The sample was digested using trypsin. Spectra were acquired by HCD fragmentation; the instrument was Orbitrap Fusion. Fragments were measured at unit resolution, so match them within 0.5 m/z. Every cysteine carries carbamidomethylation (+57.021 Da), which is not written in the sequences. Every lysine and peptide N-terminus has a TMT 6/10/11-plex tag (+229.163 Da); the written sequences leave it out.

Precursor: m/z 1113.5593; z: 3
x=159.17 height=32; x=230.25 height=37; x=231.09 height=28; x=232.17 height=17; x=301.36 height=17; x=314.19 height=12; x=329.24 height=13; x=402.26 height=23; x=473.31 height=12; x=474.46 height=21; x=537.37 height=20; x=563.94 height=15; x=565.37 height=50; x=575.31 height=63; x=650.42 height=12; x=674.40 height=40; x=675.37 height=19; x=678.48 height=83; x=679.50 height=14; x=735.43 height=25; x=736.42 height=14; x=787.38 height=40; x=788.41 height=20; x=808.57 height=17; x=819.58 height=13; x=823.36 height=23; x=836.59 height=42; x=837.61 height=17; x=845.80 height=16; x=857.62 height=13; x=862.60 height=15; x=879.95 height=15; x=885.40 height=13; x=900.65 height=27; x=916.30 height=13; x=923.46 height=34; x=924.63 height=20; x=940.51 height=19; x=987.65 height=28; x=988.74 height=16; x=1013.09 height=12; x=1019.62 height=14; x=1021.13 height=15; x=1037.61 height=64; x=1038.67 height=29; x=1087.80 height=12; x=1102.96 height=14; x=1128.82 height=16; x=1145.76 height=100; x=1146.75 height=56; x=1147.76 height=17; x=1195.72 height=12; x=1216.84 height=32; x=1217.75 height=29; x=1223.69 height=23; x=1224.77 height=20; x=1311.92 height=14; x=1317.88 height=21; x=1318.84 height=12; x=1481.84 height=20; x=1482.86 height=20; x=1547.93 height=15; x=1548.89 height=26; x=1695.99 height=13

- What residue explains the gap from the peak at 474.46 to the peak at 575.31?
  Gap of 100.85 observed, consistent with residue mass 101.05 for threonine (T).

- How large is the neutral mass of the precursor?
  3337.656 Da = 3 × (m/z − 1.00728).

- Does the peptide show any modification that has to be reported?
  None.

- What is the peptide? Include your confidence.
  1) ATYIGTSNWSGNYFTETAGTSLLVTQNGR [very strong]

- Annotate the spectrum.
  474.46 y4, 575.31 y5, 674.40 y6, 787.38 y7, 900.65 y8, 987.65 y9, 1145.76 y11, 1216.84 y12, 1317.88 y13, 1547.93 y15, 301.36 b1, 402.26 b2, 565.37 b3, 678.48 b4, 735.43 b5, 836.59 b6, 923.46 b7, 1037.61 b8, 1223.69 b9, 1481.84 b12, 329.24 y3-NH3, 1019.62 b8-H2O, 537.37 a3, 808.57 a6, 1195.72 a9, 159.17 imm. W, 675.37 y6 iso1, 679.50 b4 iso1, 736.42 b5 iso1, 788.41 y7 iso1, 837.61 b6 iso1, 924.63 b7 iso1, 988.74 y9 iso1, 1038.67 b8 iso1, 1146.75 y11 iso1, 1217.75 y12 iso1, 1224.77 b9 iso1, 1318.84 y13 iso1, 1482.86 b12 iso1

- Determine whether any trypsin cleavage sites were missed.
  No.